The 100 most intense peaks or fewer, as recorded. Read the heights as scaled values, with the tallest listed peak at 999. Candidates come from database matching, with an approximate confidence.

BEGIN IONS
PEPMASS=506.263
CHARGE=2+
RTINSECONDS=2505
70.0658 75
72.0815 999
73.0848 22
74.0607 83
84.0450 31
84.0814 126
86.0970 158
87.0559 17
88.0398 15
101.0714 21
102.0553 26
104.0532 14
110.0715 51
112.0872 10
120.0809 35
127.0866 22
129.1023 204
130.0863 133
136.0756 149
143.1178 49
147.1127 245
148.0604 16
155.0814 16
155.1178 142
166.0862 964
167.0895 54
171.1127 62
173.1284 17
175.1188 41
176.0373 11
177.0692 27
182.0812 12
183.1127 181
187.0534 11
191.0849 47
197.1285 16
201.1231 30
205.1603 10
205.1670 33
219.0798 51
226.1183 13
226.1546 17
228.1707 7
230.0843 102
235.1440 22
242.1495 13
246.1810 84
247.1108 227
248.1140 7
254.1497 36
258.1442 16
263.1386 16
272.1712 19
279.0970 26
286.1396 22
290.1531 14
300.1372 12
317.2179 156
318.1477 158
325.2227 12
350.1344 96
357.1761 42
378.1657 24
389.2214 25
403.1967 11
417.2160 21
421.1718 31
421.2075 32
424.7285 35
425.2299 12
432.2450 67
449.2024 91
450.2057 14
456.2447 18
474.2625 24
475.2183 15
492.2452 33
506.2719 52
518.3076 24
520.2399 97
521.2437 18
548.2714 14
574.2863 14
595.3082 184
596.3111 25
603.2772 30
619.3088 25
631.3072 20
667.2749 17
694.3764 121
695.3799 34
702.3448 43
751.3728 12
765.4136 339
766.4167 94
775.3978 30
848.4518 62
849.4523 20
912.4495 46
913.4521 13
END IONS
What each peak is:
147.11  y1
246.18  y2
317.22  y3
432.25  y4
595.31  y5
694.38  y6
765.41  y7
912.45  y8
247.11  b2
318.15  b3
417.22  b4
129.10  y1-18
130.09  y1-17
228.17  y2-18
848.45  y8-64
183.11  b2-64
254.15  b3-64
300.14  b3-18
631.31  b6-64
702.34  b7-64
290.15  a3
389.22  a4
474.26  prec-64^2
143.12  AV-28 internal
171.11  AV internal
191.08  M[+15.9949]A-28 internal
219.08  M[+15.9949]A internal
235.14  VY-28 internal
263.14  VY internal
279.10  YD internal
286.14  DAV internal
350.13  YDA internal
378.17  VYD internal
449.20  AVYD internal
72.08  V immonium
84.08  K-17 immonium
88.04  D immonium
104.05  M immonium
136.08  Y immonium
73.08  V immonium iso1
248.11  b2 iso1
450.21  AVYD internal iso1
596.31  y5 iso1
695.38  y6 iso1
766.42  y7 iso1
849.45  y8-64 iso1
913.45  y8 iso1
Match: VM[+15.9949]AVYDAVK
How sure: 99%
PTMs: oxidation on M2; Molecular formula: C45H74N10O14S; Explained intensity: 62%

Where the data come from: Digestion of the proteins employed trypsin. The mass spectrometer was Q Exactive.